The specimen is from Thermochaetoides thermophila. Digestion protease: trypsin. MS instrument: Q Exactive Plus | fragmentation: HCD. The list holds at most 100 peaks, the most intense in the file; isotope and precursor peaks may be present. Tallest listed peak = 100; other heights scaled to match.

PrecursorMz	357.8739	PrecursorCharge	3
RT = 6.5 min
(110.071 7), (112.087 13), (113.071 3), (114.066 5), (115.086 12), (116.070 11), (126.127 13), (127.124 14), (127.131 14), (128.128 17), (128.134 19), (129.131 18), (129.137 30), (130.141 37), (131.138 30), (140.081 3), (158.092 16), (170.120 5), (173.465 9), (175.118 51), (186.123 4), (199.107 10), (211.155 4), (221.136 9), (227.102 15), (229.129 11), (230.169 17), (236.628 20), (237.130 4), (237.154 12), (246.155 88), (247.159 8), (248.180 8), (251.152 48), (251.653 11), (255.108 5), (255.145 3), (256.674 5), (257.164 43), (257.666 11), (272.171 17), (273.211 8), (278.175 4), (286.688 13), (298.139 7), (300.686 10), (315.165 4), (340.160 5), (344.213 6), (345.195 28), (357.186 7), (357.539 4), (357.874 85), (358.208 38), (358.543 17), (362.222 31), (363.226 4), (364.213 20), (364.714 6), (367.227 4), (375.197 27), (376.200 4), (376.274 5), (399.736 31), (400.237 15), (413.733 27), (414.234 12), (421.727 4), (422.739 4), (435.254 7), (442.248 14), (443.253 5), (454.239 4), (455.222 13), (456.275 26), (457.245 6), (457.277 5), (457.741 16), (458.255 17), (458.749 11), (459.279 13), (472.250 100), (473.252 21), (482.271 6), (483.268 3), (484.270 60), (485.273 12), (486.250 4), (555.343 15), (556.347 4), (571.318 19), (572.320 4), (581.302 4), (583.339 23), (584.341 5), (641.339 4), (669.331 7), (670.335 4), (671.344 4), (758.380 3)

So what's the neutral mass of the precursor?
1070.600 Da, where the mass equals 3 times (m/z − 1.00728).

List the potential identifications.
* (+229.16)-DRVPEAR, almost certain, 99%

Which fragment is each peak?
112.087 imm R-17, 126.127 reporter ion, 127.124 reporter ion, 127.131 reporter ion, 128.128 reporter ion, 128.134 reporter ion, 129.131 reporter ion, 129.137 reporter ion, 130.141 reporter ion, 131.138 reporter ion, 158.092 y1-17, 175.118 y1, 199.107 internal-PE-28, 227.102 internal-PE, 229.129 y2-17, 230.169 cleaved tag, 236.628 y4^2, 237.130 y4^2 isotope, 246.155 y2, 247.159 y2 isotope, 251.152 b2^2, 251.653 b2^2 isotope, 298.139 internal-PEA, 300.686 b3^2, 345.195 b1, 357.186 y3-18, 357.874 precursor^3, 358.208 precursor^3 isotope, 358.543 precursor^3 2nd isotope, 364.213 y6^2, 364.714 y6^2 isotope, 375.197 y3, 376.200 y3 isotope, 413.733 b5^2, 414.234 b5^2 isotope, 454.239 y4-18, 455.222 y4-17, 472.250 y4, 473.252 y4 isotope, 482.271 internal-RVPE, 484.270 b2-17, 485.273 b2-17 isotope, 571.318 y5, 572.320 y5 isotope, 583.339 b3-17, 584.341 b3-17 isotope

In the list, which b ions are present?
b1, b2, b3 and b5.